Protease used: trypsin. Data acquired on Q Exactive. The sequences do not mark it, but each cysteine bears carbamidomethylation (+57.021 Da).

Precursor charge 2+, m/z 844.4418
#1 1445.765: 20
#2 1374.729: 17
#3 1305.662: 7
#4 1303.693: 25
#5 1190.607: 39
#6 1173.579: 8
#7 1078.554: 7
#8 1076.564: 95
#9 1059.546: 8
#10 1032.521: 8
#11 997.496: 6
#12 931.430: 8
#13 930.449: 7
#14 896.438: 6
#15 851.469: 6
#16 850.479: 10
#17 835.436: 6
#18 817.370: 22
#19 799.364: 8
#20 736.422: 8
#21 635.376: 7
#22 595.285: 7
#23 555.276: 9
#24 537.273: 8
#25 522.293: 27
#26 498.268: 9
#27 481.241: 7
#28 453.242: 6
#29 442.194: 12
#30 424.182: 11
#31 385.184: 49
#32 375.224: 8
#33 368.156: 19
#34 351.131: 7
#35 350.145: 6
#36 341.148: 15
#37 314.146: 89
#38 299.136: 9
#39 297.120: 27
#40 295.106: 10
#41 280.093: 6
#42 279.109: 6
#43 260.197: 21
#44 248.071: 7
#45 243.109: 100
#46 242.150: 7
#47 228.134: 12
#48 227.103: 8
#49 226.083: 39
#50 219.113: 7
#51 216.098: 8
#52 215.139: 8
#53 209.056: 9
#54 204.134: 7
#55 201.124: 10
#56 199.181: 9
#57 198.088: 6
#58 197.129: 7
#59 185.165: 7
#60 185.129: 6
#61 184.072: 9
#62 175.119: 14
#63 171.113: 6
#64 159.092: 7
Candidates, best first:
#1 NQAALNPENTIFDIK: very strong, 99%
Formula: C74H118N20O25
Theoretical neutral mass: 1686.8577 Da
Precursor error: +6.7 ppm
Matched intensity: 74%
Cleavages seen: 10 of 14
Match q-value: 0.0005
Residues whose order the peaks leave open: N1-Q2, P7-N9, I14-K15
Assigned peaks:
#1 1445.765: 20 (y13)
#2 1374.729: 17 (y12)
#3 1305.662: 7 (?)
#4 1303.693: 25 (y11)
#5 1190.607: 39 (y10)
#6 1173.579: 8 (y10-NH3)
#7 1078.554: 7 (?)
#8 1076.564: 95 (y9)
#9 1059.546: 8 (y9-NH3)
#10 1032.521: 8 (?)
#11 997.496: 6 (?)
#12 931.430: 8 (?)
#13 930.449: 7 (?)
#14 896.438: 6 (?)
#15 851.469: 6 (?)
#16 850.479: 10 (?)
#17 835.436: 6 (parent-H2O++)
#18 817.370: 22 (?)
#19 799.364: 8 (?)
#20 736.422: 8 (y6)
#21 635.376: 7 (y5)
#22 595.285: 7 (b6-NH3)
#23 555.276: 9 (int PENTI)
#24 537.273: 8 (?)
#25 522.293: 27 (y4)
#26 498.268: 9 (b5)
#27 481.241: 7 (b5-NH3)
#28 453.242: 6 (?)
#29 442.194: 12 (int PENT)
#30 424.182: 11 (?)
#31 385.184: 49 (b4)
#32 375.224: 8 (y3)
#33 368.156: 19 (b4-NH3)
#34 351.131: 7 (?)
#35 350.145: 6 (?)
#36 341.148: 15 (int NPE)
#37 314.146: 89 (b3)
#38 299.136: 9 (?)
#39 297.120: 27 (b3-NH3)
#40 295.106: 10 (?)
#41 280.093: 6 (?)
#42 279.109: 6 (?)
#43 260.197: 21 (y2)
#44 248.071: 7 (?)
#45 243.109: 100 (b2)
#46 242.150: 7 (?)
#47 228.134: 12 (int LN)
#48 227.103: 8 (int PE)
#49 226.083: 39 (b2-NH3)
#50 219.113: 7 (?)
#51 216.098: 8 (int NT)
#52 215.139: 8 (int TI)
#53 209.056: 9 (?)
#54 204.134: 7 (?)
#55 201.124: 10 (?)
#56 199.181: 9 (?)
#57 198.088: 6 (int NT-H2O)
#58 197.129: 7 (int TI-H2O)
#59 185.165: 7 (?)
#60 185.129: 6 (int AL)
#61 184.072: 9 (?)
#62 175.119: 14 (?)
#63 171.113: 6 (?)
#64 159.092: 7 (?)